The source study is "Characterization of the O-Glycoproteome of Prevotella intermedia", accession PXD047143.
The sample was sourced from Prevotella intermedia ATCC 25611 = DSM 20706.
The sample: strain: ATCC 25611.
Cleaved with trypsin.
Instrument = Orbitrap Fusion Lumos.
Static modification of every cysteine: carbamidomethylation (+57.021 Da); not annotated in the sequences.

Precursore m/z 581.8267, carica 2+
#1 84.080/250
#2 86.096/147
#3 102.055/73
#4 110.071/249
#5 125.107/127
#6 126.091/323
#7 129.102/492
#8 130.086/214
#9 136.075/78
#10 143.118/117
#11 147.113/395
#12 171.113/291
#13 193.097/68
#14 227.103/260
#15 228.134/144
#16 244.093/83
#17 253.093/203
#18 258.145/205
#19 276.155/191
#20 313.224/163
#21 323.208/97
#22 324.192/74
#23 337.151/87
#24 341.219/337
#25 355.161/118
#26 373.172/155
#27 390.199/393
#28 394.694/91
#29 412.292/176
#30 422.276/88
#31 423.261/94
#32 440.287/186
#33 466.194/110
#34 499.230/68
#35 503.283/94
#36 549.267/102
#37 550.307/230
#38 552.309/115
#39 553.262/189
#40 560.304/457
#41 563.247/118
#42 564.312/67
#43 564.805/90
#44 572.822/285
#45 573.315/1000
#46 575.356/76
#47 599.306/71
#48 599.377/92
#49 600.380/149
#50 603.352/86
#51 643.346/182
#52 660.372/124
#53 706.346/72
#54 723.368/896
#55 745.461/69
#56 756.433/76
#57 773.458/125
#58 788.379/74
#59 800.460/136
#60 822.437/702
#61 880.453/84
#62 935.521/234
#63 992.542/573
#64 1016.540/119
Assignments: 147.11 [y(1)]; 276.16 [y(2)]; 390.20 [y(3)]; 503.28 [y(4)]; 560.30 [y(5)]; 723.37 [y(6)]; 822.44 [y(7)]; 935.52 [y(8)]; 992.54 [y(9)]; 171.11 [b(1)]; 228.13 [b(2)]; 341.22 [b(3)]; 440.29 [b(4)]; 603.35 [b(5)]; 660.37 [b(6)]; 773.46 [b(7)]; 1016.54 [b(9)]; 129.10 [y(1)-18]; 130.09 [y(1)-17]; 258.15 [y(2)-18]; 373.17 [y(3)-17]; 706.35 [y(6)-17]; 323.21 [b(3)-18]; 324.19 [b(3)-17]; 422.28 [b(4)-18]; 423.26 [b(4)-17]; 643.35 [b(6)-17]; 756.43 [b(7)-17]; 143.12 [a(1)]; 313.22 [a(3)]; 412.29 [a(4)]; 575.36 [a(5)]; 745.46 [a(7)]; 572.82 [parent-18^2]; 573.32 [parent-17^2]; 244.09 [int. NE]; 84.08 [immonium K-17]; 86.10 [immonium L/I]; 102.06 [immonium E]; 136.08 [immonium Y]
Assignment: (ac)-KGIVYGINEK
Match probability: 90%
Other contenders: -
Formula: C53H87N13O16
Monoisotopic mass: 1161.6394 Da
Explained intensity: 75%
Backbone bonds with an ion: 9 of 9
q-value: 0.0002